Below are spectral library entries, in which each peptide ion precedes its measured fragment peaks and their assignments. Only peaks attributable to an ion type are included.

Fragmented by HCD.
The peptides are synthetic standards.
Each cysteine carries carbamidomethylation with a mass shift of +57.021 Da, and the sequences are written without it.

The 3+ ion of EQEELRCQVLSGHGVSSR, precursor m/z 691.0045
- 102.055: 13 a1
- 110.071: 75 H immonium
- 112.086: 6 R-NH3 immonium
- 133.043: 15 C(cam) immonium
- 158.091: 10 y1-NH3
- 167.092: 10 internal-GH-CO
- 175.119: 38 y1
- 195.087: 14 internal-GH
- 201.122: 8 internal-LS
- 240.098: 59 b2-H2O
- 241.080: 23 b2-NH3
- 245.124: 8 y2-NH3
- 252.107: 8 internal-GHG
- 258.109: 15 b2
- 259.092: 12 internal-EE
- 262.149: 10 y2
- 282.118: 9 internal-SGH
- 289.096: 6 internal-CQ
- 321.669: 35 y6^2+
- 332.156: 10 y3-NH3
- 339.140: 16 internal-SGHG
- 349.185: 18 y3
- 350.181: 7 y7^2+
- 369.141: 16 b3-H2O
- 393.697: 11 y8^2+
- 445.196: 9 internal-RCQ
- 448.251: 14 y4
- 487.256: 6 y5-H2O
- 498.180: 16 b4-H2O
- 505.273: 100 y5
- 558.281: 7 internal-LRCQ
- 642.329: 28 y6
- 682.335: 7 y7-NH3
- 699.353: 41 y7
- 713.355: 6 y13-NH3^2+
- 721.872: 7 y13^2+
- 767.376: 13 b6-H2O
- 768.373: 17 y8-H2O
- 769.364: 13 y8-NH3
- 778.407: 23 y14^2+
- 786.386: 98 y8
- 842.927: 15 y15^2+
- 881.460: 9 y9-H2O
- 898.441: 10 y16-H2O^2+
- 899.468: 60 y9
- 907.449: 33 y16^2+
- 927.394: 15 b7-H2O
- 945.413: 12 b7
- 962.972: 6 y17-NH3^2+
- 998.554: 13 y10
- 1055.455: 15 b8-H2O
- 1073.466: 14 b8
- 1144.548: 18 a9
- 1155.524: 7 b9-NH3
- 1172.543: 7 b9
Est. probability: 0.99

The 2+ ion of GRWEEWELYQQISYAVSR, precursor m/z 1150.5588
- 112.087: 14 R-NH3 immonium
- 136.076: 30 Y immonium
- 158.092: 14 y1-NH3
- 159.092: 41 W immonium
- 175.119: 81 y1
- 197.103: 58 b2-NH3
- 214.130: 50 b2
- 245.124: 25 y2-NH3
- 251.103: 8 internal-SY
- 257.124: 8 internal-QQ
- 262.150: 30 y2
- 292.131: 13 internal-YQ
- 316.128: 23 internal-WE
- 322.141: 19 internal-SYA
- 344.194: 11 y3-NH3
- 361.221: 12 y3
- 383.182: 26 b3-NH3
- 400.216: 11 b3
- 415.231: 9 y4-NH3
- 421.210: 6 internal-SYAV
- 427.160: 7 internal-WEE-H2O
- 432.257: 29 y4
- 445.174: 18 internal-WEE
- 501.259: 15 a4
- 512.227: 18 b4-NH3
- 529.252: 49 b4
- 533.272: 8 internal-LYQQ
- 595.322: 19 y5
- 625.293: 8 b9^2+
- 630.300: 15 a5
- 641.271: 17 b5-NH3
- 658.294: 67 b5
- 682.349: 56 y6
- 689.321: 10 b10^2+
- 753.341: 21 b11^2+
- 795.434: 24 y7
- 809.885: 8 b12^2+
- 827.358: 11 b6-NH3
- 844.385: 21 b6
- 923.490: 38 y8
- 956.401: 17 b7-NH3
- 973.412: 66 b7
- 1051.556: 43 y9
- 1069.474: 8 b8-NH3
- 1070.481: 8 b8-NH3 iso1
- 1086.496: 59 b8
- 1113.551: 8 y17-NH3^2+
- 1122.055: 11 y17^2+
- 1141.562: 100 precursor-H2O^2+
- 1214.616: 66 y10
- 1221.570: 8 a9
- 1249.566: 36 b9
- 1327.698: 79 y11
- 1377.625: 31 b10
- 1456.752: 40 y12
- 1477.681: 7 a11
- 1505.694: 19 b11
- 1590.775: 19 a12
- 1618.781: 16 b12
- 1642.821: 56 y13
- 1771.847: 25 y14
- 1883.859: 7 y15-NH3
- 1911.913: 8 a15
- 1939.869: 10 b15
Est. probability: 0.99